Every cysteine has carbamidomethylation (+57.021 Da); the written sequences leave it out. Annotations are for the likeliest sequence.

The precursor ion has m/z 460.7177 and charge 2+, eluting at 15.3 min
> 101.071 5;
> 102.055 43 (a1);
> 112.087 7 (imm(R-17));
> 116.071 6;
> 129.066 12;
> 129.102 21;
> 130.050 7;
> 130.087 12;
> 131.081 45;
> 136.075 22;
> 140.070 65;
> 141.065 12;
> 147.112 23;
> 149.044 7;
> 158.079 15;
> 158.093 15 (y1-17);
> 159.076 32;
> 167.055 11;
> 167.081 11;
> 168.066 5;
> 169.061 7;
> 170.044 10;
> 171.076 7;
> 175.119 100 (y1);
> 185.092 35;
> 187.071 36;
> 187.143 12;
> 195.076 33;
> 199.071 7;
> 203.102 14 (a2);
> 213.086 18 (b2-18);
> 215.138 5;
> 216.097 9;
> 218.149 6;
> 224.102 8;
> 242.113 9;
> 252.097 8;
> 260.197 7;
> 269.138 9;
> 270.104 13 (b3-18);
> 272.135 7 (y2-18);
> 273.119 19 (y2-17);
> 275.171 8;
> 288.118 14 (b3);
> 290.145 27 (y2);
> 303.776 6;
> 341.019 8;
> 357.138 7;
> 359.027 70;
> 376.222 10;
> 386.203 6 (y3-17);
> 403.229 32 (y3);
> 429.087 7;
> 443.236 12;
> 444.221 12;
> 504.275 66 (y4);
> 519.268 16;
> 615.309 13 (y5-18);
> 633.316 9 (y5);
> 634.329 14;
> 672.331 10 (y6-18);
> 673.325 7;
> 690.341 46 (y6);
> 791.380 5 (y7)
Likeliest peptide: ETGETLDR
Probability: 0.99
Modifications: none; Elemental formula: C36H61N11O17; Explained intensity: 40%; Backbone bonds with an ion: 7 of 7; Protein match: mannose-6-phosphate isomerase (Mpi, Q9VH77); Protein positions: 57-64; Organism: Drosophila melanogaster; Order not fixed by the main ion series: none

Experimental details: Taxon: Drosophila melanogaster. Sample details: extract: affinity pull-down. Digestion enzyme: trypsin. Setup: Q Exactive, HCD.